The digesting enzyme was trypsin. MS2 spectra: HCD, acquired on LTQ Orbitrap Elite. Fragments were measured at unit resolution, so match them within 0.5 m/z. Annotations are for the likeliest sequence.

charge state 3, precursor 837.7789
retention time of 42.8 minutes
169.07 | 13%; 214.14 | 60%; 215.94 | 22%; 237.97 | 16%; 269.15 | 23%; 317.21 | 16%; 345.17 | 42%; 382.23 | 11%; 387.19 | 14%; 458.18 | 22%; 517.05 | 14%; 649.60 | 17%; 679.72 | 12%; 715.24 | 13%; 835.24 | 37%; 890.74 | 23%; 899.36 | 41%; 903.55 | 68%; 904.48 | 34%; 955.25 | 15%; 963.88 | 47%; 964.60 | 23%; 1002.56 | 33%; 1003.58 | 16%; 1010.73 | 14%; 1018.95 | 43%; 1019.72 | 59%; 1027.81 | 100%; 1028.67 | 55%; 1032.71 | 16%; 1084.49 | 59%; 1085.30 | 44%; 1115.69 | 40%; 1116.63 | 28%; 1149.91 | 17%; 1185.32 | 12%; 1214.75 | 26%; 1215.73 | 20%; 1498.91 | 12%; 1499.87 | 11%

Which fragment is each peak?
214.14 [b3], 317.21 [a4], 345.17 [b4], 458.18 [b5], 649.60 [b13++], 679.72 [y19-H2O+++ or y19-NH3+++], 835.24 [y16++], 890.74 [b18++], 899.36 [y17++], 903.55 [y8], 904.48 [y8 M+1], 963.88 [y18++], 1002.56 [y9], 1003.58 [y9 M+1], 1027.81 [y19++], 1084.49 [b11 or y20++], 1115.69 [y10], 1116.63 [y10 M+1], 1149.91 [y21++], 1185.32 [y22++], 1214.75 [y11], 1215.73 [y11 M+1], 1498.91 [y14], 1499.87 [y14 M+1]

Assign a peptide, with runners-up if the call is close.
{"AAAMIQEQGIANVVLVGNNDDIKK": "99%"}

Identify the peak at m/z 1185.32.
The ion y22++ gives the peak at m/z 1185.32; it corresponds to the last 22 residues (AMIQEQGIANVVLVGNNDDIKK), charge 2+.